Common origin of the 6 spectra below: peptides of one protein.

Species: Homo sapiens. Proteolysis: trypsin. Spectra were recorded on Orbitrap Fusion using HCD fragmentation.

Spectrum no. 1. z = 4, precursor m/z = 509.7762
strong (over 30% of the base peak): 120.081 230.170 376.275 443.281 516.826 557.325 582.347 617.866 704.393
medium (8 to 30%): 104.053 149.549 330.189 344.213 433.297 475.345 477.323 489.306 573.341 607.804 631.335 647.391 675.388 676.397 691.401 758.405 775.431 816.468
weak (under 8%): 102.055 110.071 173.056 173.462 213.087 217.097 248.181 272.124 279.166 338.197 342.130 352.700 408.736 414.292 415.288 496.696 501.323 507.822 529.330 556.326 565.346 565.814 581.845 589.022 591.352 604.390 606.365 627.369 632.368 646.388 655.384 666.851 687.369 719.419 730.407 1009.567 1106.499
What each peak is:
557.325 b3
582.347 y6-H3PO4(2+)
120.081 imm. F
376.275 y1
516.826 y5-H3PO4(2+)
704.393 b4
443.281 b2
617.866 y7-H3PO4(2+)
230.170 cleaved tag
344.213 b1
477.323 y2
631.335 y6(2+)
775.431 b5
691.401 y8-H3PO4(2+)
676.397 a4
489.306 internal-MK[TMT6plex]
758.405 b5-NH3
675.388 y4-H3PO4
104.053 imm. M
687.369 b4-NH3
415.288 a2
338.197 y4-H3PO4(2+)
102.055 imm. E
529.330 a3
606.365 y3
666.851 y7(2+)
565.814 y5(2+)
632.368 b7(2+)
Plausible peptides:
#1 [TMT6plex]-NVNFAMK[TMT6plex]S[Phospho]ETK[TMT6plex] (confidence 0.98)

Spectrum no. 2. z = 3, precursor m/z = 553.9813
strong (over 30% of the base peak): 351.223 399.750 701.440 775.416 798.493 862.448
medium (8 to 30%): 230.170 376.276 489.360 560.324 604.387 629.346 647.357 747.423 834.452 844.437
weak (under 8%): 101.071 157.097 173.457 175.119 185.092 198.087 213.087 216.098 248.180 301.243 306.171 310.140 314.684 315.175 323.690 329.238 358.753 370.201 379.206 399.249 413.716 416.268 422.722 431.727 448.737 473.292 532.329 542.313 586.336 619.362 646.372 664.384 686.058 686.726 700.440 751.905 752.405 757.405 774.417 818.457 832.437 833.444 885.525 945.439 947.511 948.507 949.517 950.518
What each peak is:
399.750 y5(2+)
701.440 y4
862.448 b7
775.416 b6
798.493 y5
351.223 y4(2+)
489.360 y2
560.324 b4
604.387 y3
647.357 b5
376.276 y1
844.437 b7-H2O
834.452 a7
230.170 cleaved tag
747.423 a6
629.346 b5-H2O
329.238 b1
473.292 b3
885.525 y6
416.268 b2
757.405 b6-H2O
157.097 internal-SP-CO
542.313 b4-H2O
213.087 internal-PN[Deamidated]
185.092 internal-SP
310.140 internal-PPN[Deamidated]
619.362 a5
198.087 internal-SQ-H2O
216.098 internal-SQ
532.329 a4
301.243 a1
101.071 imm. Q
Plausible peptides:
#1 [TMT6plex]-VSGSSQSPPN[Deamidated]LK[TMT6plex] (confidence 0.99)

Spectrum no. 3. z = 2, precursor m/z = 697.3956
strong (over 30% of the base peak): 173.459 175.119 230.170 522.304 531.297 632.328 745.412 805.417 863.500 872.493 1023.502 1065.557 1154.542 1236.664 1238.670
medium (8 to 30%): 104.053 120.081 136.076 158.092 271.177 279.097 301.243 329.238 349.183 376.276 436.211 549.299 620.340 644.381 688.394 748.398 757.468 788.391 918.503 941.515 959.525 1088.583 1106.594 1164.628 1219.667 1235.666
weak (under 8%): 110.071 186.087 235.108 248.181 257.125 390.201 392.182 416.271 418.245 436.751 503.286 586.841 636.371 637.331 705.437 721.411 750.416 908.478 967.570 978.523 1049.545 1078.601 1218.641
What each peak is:
522.304 y4
872.493 b6
531.297 b3
175.119 y1
230.170 cleaved tag
863.500 y7
1065.557 y9
644.381 b4
959.525 b7
329.238 b1
120.081 imm. F
301.243 a1
688.394 prec-H2O(2+)
1106.594 b8
757.468 b5
1219.667 b9
941.515 b7-H2O
271.177 y2-NH3
158.092 y1-NH3
1088.583 b8-H2O
978.523 y8
750.416 y6
1078.601 a8
416.271 b2
637.331 y5
418.245 y3-NH3
235.108 internal-SF
Plausible peptides:
#1 [TMT6plex]-VSDLIDSFLR (confidence 0.99)

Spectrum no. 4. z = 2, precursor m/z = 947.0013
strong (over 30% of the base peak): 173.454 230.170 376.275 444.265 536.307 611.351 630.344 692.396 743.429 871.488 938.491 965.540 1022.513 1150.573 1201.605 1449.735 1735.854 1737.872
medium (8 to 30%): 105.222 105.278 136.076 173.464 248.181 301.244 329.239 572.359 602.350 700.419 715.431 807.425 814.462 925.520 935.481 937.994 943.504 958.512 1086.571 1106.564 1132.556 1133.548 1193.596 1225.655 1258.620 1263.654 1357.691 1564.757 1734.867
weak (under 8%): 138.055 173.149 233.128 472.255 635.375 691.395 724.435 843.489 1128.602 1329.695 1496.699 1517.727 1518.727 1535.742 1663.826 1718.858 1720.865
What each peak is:
444.265 b2
692.396 y4
230.170 cleaved tag
1201.605 b8
1022.513 y7
743.429 b4
536.307 y2
630.344 b3
938.491 prec-NH3(2+)
1449.735 y10
871.488 b5
376.275 y1
1150.573 y8
1564.757 y11
807.425 y5
329.239 b1
1263.654 y9
301.244 a1
937.994 prec-H2O(2+)
1357.691 b10
935.481 y6
1133.548 y8-NH3
958.512 b6
1258.620 b9
602.350 a3
1086.571 b7
715.431 a4
1132.556 y8-H2O
1518.727 b11 13C
1329.695 a10
635.375 y3
1517.727 b11
843.489 a5
Plausible peptides:
#1 [TMT6plex]-VDWLQSQN[Deamidated]GVC[Carbamidomethyl]K[TMT6plex] (confidence 0.99)

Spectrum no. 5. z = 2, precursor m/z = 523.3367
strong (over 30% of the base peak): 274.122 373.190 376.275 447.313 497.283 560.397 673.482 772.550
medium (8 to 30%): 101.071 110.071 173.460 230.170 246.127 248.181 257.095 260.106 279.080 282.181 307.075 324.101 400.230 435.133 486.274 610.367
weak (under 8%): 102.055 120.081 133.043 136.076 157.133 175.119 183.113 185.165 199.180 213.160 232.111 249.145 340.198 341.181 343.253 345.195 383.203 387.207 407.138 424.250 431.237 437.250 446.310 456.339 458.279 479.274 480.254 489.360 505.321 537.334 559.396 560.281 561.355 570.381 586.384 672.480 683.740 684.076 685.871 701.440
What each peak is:
560.397 y3
447.313 y2
274.122 b2
673.482 y4
373.190 b3
772.550 y5
376.275 y1
230.170 cleaved tag
246.127 a2
260.106 internal-C[Carbamidomethyl]V
486.274 b4
232.111 internal-C[Carbamidomethyl]V-CO
458.279 y6-NH3(2+)
185.165 internal-VI-CO
213.160 internal-VI
345.195 a3
133.043 imm. C(cam)
Plausible peptides:
#1 LC[Carbamidomethyl]VIIAK[TMT6plex] (confidence 0.95)

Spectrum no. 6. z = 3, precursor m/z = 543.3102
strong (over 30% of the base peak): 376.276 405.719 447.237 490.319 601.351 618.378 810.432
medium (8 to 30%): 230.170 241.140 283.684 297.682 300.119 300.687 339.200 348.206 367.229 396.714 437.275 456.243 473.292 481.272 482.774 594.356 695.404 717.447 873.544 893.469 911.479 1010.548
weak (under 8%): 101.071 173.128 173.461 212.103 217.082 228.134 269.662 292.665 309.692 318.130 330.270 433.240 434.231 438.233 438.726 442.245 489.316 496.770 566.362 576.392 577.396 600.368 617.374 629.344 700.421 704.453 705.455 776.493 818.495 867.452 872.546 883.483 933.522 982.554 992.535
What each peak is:
618.378 y3
490.319 y2
447.237 b6-H2O(2+)
405.719 b5(2+)
601.351 y3-NH3
376.276 y1
810.432 b5
594.356 b3
893.469 b6-H2O
911.479 b6
456.243 b6(2+)
481.272 b2
230.170 cleaved tag
297.682 b3(2+)
241.140 b2(2+)
695.404 b4
348.206 b4(2+)
367.229 b1
717.447 y4
396.714 b5-H2O(2+)
339.200 b4-H2O(2+)
1010.548 b7
300.119 internal-TDT-H2O
473.292 y2-NH3
217.082 internal-TD
600.368 y3-H2O
818.495 y5
566.362 a3
992.535 b7-H2O
933.522 y6
101.071 imm. Q
982.554 a7
309.692 y3(2+)
700.421 y4-NH3
228.134 internal-NL
318.130 internal-TDT
496.770 b7-H2O(2+)
883.483 a6
Plausible peptides:
#1 [TMT6plex]-HNLTDTVQNK[TMT6plex] (confidence 0.99)

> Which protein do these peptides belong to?
A-kinase anchor protein 3 (AKAP3, O75969).

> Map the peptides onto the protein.
VDWLQSQNGVCK (5-16), VSGSSQSPPNLK (202-213), VSDLIDSFLR (330-339), NVNFAMKSETK (419-429), LCVIIAK (680-686), HNLTDTVQNK (762-771).

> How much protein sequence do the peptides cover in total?
62 of its 853 residues (7%).